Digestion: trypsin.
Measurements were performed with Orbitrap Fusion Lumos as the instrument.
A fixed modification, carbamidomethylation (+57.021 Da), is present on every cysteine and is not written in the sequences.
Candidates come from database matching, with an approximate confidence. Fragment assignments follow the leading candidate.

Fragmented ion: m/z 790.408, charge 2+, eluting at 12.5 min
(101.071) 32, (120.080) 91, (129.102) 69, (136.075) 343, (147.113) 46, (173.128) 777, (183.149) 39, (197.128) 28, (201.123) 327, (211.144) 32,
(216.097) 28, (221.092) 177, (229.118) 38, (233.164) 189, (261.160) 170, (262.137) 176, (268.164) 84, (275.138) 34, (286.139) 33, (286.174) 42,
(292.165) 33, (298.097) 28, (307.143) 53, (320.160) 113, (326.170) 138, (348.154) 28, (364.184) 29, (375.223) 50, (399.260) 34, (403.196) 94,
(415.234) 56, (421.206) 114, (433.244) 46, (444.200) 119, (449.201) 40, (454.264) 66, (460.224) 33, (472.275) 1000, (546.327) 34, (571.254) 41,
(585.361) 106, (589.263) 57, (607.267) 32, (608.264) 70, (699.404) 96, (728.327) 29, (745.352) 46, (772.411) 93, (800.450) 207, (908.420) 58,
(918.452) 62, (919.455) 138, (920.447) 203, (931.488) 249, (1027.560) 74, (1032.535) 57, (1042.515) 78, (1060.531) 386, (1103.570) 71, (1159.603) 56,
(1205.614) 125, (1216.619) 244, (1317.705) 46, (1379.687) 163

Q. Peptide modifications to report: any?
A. No, there is none to report.

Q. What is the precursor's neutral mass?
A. 1578.801 Da; that is (m/z − 1.00728) times 2.

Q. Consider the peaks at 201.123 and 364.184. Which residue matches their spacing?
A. Observed difference: 163.061. Matching residue: tyrosine (Y). Residue mass: 163.063.

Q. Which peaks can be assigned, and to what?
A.
- 147.11: y1 +K
- 262.14: y2 +D
- 375.22: y3 +L
- 472.28: y4 +P
- 585.36: y5 +L
- 699.40: y6 +N
- 800.45: y7 +T
- 931.49: y8 +M
- 1060.53: y9 +E
- 1159.60: y10 +V
- 1216.62: y11 +G
- 1379.69: y12 +Y
- 201.12: b2 +TV
- 364.18: b3 +Y
- 421.21: b4 +G
- 129.10: y1-18
- 454.26: y4-18
- 1042.52: y9-18
- 403.20: b4-18
- 173.13: a2
- 183.15: internal LP-28
- 211.14: internal LP
- 216.10: internal TN
- 221.09: internal YG
- 229.12: internal VE
- 286.14: internal GVE
- 320.16: internal VYG
- 326.17: internal PLD
- 449.20: internal YGVE
- 460.22: internal MTNL
- 136.08: imm Y

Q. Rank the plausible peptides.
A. TVYGVEMTNLPLDK - almost certain, 99%